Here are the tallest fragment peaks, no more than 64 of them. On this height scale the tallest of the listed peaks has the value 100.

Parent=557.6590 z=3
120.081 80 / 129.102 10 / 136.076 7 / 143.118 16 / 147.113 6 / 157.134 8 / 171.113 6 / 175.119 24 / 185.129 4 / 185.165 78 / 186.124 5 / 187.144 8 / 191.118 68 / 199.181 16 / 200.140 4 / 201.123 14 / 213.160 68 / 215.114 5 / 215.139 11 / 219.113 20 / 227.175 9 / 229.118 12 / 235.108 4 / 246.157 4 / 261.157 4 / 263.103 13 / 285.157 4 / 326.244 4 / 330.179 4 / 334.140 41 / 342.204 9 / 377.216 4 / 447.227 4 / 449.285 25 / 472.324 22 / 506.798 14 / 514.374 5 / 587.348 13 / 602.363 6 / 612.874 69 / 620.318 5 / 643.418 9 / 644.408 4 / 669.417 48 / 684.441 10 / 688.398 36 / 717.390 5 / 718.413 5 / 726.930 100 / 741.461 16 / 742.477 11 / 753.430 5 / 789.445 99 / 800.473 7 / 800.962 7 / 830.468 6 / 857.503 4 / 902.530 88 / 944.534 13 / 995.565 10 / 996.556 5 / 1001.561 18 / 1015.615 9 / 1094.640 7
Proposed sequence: not identified
Precursor neutral mass: 1669.955 Da

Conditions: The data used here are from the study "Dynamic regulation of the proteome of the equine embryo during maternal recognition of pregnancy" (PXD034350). Sample species: Equus caballus. Experimental condition: material: embryo (conceptus). Cleaved with trypsin. Instrument: Q Exactive HF, HCD.